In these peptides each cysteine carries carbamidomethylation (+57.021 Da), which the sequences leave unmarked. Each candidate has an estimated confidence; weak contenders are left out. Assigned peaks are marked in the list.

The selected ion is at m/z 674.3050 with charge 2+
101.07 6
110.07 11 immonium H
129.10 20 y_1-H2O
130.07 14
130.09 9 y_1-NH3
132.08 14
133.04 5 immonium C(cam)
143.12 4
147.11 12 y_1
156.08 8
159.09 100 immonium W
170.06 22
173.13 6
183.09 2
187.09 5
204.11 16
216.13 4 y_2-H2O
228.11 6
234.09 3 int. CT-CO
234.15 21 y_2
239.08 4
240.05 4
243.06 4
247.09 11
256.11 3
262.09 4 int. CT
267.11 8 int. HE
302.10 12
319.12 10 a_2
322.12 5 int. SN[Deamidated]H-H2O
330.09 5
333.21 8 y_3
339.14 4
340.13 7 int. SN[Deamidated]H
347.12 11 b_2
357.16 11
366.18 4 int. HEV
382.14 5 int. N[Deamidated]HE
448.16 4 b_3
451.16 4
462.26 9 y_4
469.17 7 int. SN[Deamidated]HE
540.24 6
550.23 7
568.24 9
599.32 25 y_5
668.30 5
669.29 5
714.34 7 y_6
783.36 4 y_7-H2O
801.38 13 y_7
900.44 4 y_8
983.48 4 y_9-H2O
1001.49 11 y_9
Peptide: WCTVSN[Deamidated]HEVSK
Match confidence: 99%
Modifications: deamidation on N6 | Formula: C57H86N16O20S | Error: +2.2 ppm | Intensity explained: 63% | Bonds covered: 9 of 10 | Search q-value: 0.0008 | Precursor neutral mass: 1346.595 Da | Order not fixed by the main ion series: W1-C2

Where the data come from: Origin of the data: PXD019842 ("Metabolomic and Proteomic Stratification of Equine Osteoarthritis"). The analysed material came from Equus caballus. Recorded for this sample: material: synovial fluid; extract: native (no depletion). The sample was digested using trypsin. What were the spectra measured on? Q Exactive.